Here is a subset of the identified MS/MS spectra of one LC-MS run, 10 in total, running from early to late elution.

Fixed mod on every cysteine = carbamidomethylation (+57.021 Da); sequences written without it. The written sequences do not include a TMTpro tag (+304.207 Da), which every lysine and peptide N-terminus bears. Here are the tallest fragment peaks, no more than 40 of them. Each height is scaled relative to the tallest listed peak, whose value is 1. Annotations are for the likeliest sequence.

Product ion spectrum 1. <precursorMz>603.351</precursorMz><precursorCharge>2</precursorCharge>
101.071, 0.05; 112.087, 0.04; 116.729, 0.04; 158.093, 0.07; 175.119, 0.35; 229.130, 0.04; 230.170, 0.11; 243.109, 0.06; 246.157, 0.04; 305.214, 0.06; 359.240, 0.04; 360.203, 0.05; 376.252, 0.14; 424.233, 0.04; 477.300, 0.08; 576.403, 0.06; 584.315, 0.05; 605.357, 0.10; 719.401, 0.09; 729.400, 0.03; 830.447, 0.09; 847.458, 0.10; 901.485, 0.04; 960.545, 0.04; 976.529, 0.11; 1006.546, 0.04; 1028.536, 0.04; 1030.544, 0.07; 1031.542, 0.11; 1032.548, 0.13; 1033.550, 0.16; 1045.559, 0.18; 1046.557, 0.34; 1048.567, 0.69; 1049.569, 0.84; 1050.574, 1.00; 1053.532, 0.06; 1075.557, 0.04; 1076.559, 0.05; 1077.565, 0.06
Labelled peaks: 175.119 [y1+] | 246.157 [y2+] | 359.240 [y3+] | 729.400 [y6+] | 830.447 [y7+] | 376.252 [b1+] | 477.300 [b2+] | 605.357 [b3+] | 719.401 [b4+] | 847.458 [b5+] | 960.545 [b6+] | 158.093 [y1-NH3+] | 229.130 [y2-NH3+] | 584.315 [y5-NH3+] | 101.071 [Q immonium] | 112.087 [R-NH3 immonium] | 305.214 [whole tag]
Top hit: ATQNQLAR 0.99

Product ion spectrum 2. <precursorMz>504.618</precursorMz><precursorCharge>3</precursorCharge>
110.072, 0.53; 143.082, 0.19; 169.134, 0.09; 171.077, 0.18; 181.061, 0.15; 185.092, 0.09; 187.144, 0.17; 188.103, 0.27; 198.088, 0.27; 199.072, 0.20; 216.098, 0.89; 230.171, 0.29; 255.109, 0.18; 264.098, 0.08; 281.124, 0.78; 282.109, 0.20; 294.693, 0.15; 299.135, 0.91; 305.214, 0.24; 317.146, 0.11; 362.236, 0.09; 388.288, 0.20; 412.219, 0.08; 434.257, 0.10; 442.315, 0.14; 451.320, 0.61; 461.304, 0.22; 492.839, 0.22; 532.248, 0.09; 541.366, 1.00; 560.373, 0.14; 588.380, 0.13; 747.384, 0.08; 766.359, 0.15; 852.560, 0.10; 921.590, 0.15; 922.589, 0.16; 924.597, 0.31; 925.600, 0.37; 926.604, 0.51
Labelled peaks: 451.320 [y1+] | 588.380 [y2+] | 294.693 [y2++] | 747.384 [b4-CH4SO+] | 110.072 [H immonium] | 305.214 [whole tag]
Top hit: M(+15.99)EETLHK 0.85

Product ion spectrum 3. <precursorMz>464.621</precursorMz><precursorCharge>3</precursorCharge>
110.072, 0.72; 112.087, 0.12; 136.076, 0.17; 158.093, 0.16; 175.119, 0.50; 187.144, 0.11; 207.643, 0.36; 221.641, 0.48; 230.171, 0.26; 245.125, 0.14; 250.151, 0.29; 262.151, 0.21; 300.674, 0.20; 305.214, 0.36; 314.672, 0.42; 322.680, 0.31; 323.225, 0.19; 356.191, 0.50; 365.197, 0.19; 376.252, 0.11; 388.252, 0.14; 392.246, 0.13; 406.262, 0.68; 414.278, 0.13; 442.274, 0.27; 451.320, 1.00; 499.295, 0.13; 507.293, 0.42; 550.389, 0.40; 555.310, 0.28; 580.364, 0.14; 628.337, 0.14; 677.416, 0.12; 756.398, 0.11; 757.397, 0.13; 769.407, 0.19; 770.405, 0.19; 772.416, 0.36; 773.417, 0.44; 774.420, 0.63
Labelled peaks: 451.320 [y1+] | 550.389 [y2+] | 442.274 [b1+] | 221.641 [b1++] | 499.295 [b2+] | 250.151 [b2++] | 628.337 [b3+] | 314.672 [b3++] | 365.197 [b4++] | 356.191 [b4-H2O++] | 414.278 [a1+] | 110.072 [H immonium] | 305.214 [whole tag]
Top hit: HGETLVK 0.99

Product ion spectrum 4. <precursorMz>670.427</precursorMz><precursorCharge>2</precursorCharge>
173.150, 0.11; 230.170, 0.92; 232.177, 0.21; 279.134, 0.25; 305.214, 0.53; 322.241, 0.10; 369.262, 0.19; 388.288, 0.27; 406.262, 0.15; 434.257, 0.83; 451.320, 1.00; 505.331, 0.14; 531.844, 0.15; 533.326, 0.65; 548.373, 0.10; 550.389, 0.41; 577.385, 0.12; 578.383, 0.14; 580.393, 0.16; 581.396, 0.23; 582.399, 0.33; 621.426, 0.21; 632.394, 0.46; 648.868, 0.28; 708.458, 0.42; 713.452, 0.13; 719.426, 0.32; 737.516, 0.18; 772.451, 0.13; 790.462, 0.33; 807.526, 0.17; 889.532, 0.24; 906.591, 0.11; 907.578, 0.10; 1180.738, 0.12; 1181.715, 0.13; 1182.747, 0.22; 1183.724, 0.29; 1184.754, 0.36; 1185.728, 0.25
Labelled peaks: 451.320 [y1+] | 550.389 [y2+] | 621.426 [y3+] | 708.458 [y4+] | 807.526 [y5+] | 906.591 [y6+] | 434.257 [b1+] | 533.326 [b2+] | 632.394 [b3+] | 719.426 [b4+] | 790.462 [b5+] | 889.532 [b6+] | 772.451 [b5-H2O+] | 406.262 [a1+] | 505.331 [a2+] | 305.214 [whole tag]
Top hit: EVVSAVK 0.99

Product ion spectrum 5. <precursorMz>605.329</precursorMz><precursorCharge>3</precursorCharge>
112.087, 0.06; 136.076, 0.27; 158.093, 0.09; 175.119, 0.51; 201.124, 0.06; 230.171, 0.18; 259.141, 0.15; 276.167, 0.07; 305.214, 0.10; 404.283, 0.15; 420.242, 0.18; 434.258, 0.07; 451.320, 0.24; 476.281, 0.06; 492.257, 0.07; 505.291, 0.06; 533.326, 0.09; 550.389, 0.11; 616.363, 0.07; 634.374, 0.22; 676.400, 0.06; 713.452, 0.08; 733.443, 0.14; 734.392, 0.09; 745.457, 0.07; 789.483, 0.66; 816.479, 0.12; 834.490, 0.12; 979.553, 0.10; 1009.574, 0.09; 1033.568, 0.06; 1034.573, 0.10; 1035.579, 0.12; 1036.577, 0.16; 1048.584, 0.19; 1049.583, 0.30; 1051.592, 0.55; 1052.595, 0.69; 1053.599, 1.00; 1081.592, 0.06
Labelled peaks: 451.320 [y1+] | 550.389 [y2+] | 713.452 [y3+] | 434.258 [b1+] | 505.291 [b2+] | 136.076 [Y immonium] | 305.214 [whole tag]
Top hit: EATQM(+15.99)GYYVK 0.90

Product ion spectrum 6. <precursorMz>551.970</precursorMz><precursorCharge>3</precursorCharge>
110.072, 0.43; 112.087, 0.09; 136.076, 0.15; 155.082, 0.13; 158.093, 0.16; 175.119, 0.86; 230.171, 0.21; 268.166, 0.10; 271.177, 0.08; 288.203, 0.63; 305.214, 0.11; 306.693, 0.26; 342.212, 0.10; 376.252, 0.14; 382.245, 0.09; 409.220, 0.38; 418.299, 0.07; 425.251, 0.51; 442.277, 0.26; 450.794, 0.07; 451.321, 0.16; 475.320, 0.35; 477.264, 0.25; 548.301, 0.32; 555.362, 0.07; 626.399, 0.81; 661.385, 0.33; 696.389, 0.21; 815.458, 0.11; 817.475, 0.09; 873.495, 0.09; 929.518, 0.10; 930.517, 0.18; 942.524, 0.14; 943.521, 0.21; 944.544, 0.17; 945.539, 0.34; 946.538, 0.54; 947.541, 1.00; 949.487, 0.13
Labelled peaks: 451.321 [y1+] | 376.252 [b1+] | 475.320 [b2+] | 306.693 [b3++] | 342.212 [b4++] | 110.072 [H immonium] | 305.214 [whole tag]
Top hit: AVHAMEEMK 0.90
Probable second peptide in the scan: GDALPGLR (2+, m/z 551.83): 175.119 [y1+] | 288.203 [y2+] | 442.277 [y4+] | 477.264 [b2+] | 548.301 [b3+] | 555.362 [y5+] | 626.399 [y6+] | 661.385 [b4+] | 815.458 [b6+]

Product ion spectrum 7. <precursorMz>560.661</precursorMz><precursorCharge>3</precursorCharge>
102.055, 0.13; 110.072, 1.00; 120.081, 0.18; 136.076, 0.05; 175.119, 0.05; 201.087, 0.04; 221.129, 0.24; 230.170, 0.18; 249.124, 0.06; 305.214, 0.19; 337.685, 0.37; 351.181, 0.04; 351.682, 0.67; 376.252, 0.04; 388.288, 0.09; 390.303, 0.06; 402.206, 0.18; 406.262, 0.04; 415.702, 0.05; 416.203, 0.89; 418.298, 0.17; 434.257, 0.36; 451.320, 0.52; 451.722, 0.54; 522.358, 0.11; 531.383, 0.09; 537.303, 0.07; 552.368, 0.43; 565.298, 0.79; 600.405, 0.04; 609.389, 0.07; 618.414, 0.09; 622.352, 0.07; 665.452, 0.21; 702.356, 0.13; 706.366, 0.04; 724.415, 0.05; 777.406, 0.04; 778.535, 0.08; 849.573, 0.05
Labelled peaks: 451.320 [y1+] | 552.368 [y2+] | 665.452 [y3+] | 778.535 [y4+] | 849.573 [y5+] | 434.257 [b1+] | 565.298 [b2+] | 702.356 [b3+] | 351.682 [b3++] | 416.203 [b4++] | 451.722 [b5++] | 406.262 [a1+] | 537.303 [a2+] | 201.087 [internal-EA] | 102.055 [E immonium] | 110.072 [H immonium] | 305.214 [whole tag]
Top hit: EMHEALLTK 0.99

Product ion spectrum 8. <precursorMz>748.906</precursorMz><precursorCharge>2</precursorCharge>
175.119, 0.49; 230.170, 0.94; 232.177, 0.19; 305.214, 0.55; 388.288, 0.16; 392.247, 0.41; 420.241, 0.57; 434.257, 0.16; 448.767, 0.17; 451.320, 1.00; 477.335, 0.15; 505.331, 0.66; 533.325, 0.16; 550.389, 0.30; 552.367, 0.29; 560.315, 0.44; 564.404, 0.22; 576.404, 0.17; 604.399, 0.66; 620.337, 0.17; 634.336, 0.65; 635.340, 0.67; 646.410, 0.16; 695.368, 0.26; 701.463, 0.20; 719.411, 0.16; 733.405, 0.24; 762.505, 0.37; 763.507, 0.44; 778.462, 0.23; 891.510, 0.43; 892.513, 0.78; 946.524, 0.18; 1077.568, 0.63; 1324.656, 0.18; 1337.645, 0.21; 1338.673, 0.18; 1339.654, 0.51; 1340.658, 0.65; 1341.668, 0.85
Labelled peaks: 175.119 [y1+] | 560.315 [y6+] | 1077.568 [y10+] | 420.241 [b1+] | 695.368 [b3+] | 392.247 [a1+] | 305.214 [whole tag]
Top hit: DQFLEASGVAR 0.90

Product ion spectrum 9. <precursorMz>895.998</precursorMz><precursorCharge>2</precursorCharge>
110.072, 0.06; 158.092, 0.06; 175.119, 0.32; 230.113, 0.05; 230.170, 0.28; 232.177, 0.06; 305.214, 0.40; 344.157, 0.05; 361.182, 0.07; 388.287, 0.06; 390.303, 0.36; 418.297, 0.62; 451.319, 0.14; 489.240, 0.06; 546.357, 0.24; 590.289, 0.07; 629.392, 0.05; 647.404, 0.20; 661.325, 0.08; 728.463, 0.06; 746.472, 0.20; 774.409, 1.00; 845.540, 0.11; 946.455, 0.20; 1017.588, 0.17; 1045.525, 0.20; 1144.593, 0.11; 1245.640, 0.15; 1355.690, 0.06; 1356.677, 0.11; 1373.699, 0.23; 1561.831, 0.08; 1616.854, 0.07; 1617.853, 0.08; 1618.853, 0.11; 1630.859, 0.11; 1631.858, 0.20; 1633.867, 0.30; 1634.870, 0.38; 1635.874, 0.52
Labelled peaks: 175.119 [y1+] | 361.182 [y3+] | 489.240 [y4+] | 590.289 [y5+] | 661.325 [y6+] | 774.409 [y7+] | 946.455 [y9+] | 1045.525 [y10+] | 1144.593 [y11+] | 1245.640 [y12+] | 1373.699 [y13+] | 418.297 [b1+] | 546.357 [b2+] | 647.404 [b3+] | 746.472 [b4+] | 845.540 [b5+] | 1017.588 [b7+] | 158.092 [y1-NH3+] | 344.157 [y3-NH3+] | 1355.690 [y13-H2O+] | 1356.677 [y13-NH3+] | 629.392 [b3-H2O+] | 728.463 [b4-H2O+] | 390.303 [a1+] | 230.113 [internal-QT] | 305.214 [whole tag]
Top hit: IQTVVGDLATQGER 0.99

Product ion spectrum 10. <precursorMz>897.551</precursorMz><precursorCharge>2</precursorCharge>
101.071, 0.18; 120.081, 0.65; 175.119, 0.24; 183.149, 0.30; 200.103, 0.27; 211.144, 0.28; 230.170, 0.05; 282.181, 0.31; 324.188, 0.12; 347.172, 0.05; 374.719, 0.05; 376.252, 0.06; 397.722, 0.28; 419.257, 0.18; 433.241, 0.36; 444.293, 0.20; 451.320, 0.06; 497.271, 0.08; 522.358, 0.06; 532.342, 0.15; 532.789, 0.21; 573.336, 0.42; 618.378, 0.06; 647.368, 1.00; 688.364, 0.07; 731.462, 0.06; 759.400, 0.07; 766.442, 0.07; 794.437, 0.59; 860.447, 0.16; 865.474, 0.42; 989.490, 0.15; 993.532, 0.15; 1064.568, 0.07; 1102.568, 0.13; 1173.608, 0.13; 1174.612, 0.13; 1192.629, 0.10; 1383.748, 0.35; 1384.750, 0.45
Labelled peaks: 451.320 [y1+] | 522.358 [y2+] | 376.252 [b1+] | 618.378 [b3+] | 731.462 [b4+]
Top hit: AIELLEEAVAK 0.90

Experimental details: Organism: Arabidopsis thaliana. Recorded for this sample: material: seedlings; medium: MS solid medium. For digestion, trypsin was used. The fragmentation method was HCD, and the measurements were made on Q Exactive HF.